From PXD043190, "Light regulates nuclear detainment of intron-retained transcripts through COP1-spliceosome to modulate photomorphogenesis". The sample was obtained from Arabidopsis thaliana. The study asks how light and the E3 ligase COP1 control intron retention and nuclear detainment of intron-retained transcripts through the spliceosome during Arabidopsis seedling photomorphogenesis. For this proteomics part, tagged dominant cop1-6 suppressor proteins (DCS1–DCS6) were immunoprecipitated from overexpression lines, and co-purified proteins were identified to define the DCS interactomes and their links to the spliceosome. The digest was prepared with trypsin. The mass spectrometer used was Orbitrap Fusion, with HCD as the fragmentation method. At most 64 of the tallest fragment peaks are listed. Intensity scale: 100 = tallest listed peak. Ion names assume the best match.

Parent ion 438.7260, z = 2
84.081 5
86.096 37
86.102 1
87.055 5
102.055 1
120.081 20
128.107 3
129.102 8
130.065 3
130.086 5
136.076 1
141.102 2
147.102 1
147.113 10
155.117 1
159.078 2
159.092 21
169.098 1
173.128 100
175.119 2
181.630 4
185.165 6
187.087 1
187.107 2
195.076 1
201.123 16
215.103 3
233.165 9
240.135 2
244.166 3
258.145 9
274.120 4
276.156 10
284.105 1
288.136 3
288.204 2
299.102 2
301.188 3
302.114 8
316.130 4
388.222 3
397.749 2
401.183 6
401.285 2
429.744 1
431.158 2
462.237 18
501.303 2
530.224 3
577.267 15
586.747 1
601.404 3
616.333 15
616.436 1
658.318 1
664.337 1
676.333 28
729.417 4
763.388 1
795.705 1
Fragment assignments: {"84.081": "imm K-NH3", "86.096": "imm L/I", "102.055": "imm E", "129.102": "y1-H2O", "130.086": "y1-NH3", "147.113": "y1", "159.092": "imm W", "173.128": "a2", "187.107": "internal VD-CO", "201.123": "b2", "215.103": "internal VD", "258.145": "y2-H2O", "274.120": "internal DW-CO", "276.156": "y2", "288.136": "internal WE-CO", "302.114": "internal DW", "316.130": "internal WE", "401.183": "internal VDW", "431.158": "internal DWE", "462.237": "y3", "530.224": "internal VDWE", "577.267": "y4", "658.318": "y5-H2O", "676.333": "y5"}
Candidates, best first:
1) SLVDWEK (0.95)
Monoisotopic mass: 875.4389 Da; Intensity explained: 73%; Bonds covered: 5 of 6; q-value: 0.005; Observed mass: 875.437 Da